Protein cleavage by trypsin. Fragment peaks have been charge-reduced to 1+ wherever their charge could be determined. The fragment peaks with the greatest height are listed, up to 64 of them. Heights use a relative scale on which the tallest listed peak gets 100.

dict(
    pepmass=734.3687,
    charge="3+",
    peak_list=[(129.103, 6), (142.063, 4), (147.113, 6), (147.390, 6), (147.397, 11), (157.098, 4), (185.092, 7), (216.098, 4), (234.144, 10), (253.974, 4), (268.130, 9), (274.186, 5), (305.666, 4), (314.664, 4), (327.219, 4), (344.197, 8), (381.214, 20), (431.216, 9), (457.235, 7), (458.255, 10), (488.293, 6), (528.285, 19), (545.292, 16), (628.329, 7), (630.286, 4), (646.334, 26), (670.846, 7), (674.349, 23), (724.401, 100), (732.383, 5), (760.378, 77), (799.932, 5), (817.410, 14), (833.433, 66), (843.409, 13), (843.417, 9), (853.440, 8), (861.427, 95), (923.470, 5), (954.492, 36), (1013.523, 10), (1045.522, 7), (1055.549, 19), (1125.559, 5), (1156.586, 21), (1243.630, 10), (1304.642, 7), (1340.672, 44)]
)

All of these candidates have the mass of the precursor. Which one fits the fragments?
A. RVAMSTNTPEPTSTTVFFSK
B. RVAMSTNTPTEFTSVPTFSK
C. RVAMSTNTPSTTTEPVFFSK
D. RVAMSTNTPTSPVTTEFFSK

(C)
Number of matched b and y ions: 14 for A, 14 for B, 20 for C and 15 for D.

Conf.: secure
What each peak is:
  724.401 y6
  861.427 b8
  760.378 b7
  833.433 a8
  1340.672 y12
  954.492 y8
  646.334 b6
  1156.586 y10
  381.214 y3
  528.285 y4
  1055.549 y9
  545.292 b5
  234.144 y2
  458.255 b4
  1243.630 y11
  431.216 b8 2+
  843.417 b8-H2O
  344.197 internal PVF
  853.440 y7
  628.329 b6-H2O
  670.846 y12 2+
  185.092 internal PS
  1045.522 b10
  147.113 y1
  129.103 y1-H2O
  732.383 a7
  314.664 b6-H2O 2+
  305.666 y5-NH3 2+
  327.219 b3
  157.098 internal PS-CO
  216.098 internal TN